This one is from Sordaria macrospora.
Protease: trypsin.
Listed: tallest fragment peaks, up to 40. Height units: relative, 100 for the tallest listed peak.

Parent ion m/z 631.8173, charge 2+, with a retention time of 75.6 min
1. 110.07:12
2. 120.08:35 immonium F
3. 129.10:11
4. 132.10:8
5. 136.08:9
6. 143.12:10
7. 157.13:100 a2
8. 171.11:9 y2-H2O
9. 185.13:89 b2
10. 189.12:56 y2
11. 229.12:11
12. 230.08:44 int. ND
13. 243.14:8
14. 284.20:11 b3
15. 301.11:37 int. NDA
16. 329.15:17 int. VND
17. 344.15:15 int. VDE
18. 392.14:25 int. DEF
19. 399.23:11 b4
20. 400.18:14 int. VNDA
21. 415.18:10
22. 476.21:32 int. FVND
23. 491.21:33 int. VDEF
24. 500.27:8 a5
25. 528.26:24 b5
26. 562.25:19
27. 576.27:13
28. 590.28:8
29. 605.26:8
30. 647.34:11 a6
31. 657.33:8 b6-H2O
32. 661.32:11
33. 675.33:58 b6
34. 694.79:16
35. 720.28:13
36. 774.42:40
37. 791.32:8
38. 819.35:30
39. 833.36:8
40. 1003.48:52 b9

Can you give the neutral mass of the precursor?
Neutral mass: 1261.620 Da; formula: (m/z − 1.00728) × 2.

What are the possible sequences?
1. AIVDEFVNDAVA - 99%

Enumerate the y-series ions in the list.
y2.

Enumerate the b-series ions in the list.
b2, b3, b4, b5, b6 and b9.